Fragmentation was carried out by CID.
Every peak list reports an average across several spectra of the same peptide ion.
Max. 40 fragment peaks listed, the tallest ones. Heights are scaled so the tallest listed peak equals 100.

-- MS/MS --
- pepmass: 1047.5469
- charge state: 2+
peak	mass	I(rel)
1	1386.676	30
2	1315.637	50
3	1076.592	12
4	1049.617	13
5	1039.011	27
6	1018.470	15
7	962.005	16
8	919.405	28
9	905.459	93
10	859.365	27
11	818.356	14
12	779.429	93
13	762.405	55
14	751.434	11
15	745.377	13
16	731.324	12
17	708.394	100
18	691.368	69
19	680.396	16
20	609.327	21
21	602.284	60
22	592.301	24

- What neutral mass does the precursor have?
  From (m/z − 1.00728) × 2 we get 2093.079 Da.

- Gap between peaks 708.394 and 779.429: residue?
  The interval measures 71.035 and matches alanine (A), residue mass 71.037.

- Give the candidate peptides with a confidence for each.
  GNLPLNVAPTVVTSEPWDGK
Reliability: firm, 99%

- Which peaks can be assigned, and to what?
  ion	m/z
y5	602.284
y6	731.324
y7	818.356
y8	919.405
y9	1018.470
y12	1315.637
y13	1386.676
y17 2+	905.459
y18 2+	962.005
b6	609.327
b7	708.394
b8	779.429
b11	1076.592
b6-NH3	592.301
b7-NH3	691.368
b8-NH3	762.405
a7	680.396
a8	751.434
precursor-NH3 2+	1039.011

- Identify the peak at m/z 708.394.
  Ion: b7. m/z: 708.394. Corresponds to the first 7 residues (GNLPLNV), charge 1+.

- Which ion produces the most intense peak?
  That peak, m/z 708.394, is b7: the first 7 residues (GNLPLNV), charge 1+.